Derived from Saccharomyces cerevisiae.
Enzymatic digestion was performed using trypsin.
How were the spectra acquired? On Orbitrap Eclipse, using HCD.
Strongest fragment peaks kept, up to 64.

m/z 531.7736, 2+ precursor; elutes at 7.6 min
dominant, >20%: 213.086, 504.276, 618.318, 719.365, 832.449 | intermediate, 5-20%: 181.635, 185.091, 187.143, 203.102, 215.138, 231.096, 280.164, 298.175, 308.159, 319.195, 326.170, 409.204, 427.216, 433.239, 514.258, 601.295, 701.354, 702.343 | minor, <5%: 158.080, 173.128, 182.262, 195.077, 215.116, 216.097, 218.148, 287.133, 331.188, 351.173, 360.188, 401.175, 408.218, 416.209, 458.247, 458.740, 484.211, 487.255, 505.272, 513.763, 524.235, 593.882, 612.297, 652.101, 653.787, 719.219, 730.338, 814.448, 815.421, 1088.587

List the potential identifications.
ETITNANTAK 0.99

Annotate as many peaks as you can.
y2 = 218.148 | y3 = 319.195 | y4 = 433.239 | y5 = 504.276 | y6 = 618.318 | y7 = 719.365 | y7^2 = 360.188 | y8 = 832.449 | b2 = 231.096 | y4-NH3 = 416.209 | y6-NH3 = 601.295 | y7-H2O = 701.354 | y7-NH3 = 702.343 | y8-NH3 = 815.421 | y8-NH3^2 = 408.218 | y9-H2O^2 = 458.247 | y9-NH3^2 = 458.740 | b2-H2O = 213.086 | b3-H2O = 326.170 | b4-H2O = 427.216 | b6-H2O = 612.297 | a2 = 203.102 | internal TI-CO = 187.143 | internal TI = 215.138 | internal TN = 216.097 | internal TNA = 287.133 | internal TNAN = 401.175

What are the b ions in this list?
b2.

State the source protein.
Glucose-6-phosphate isomerase (PGI1, P12709), residues 225 to 234.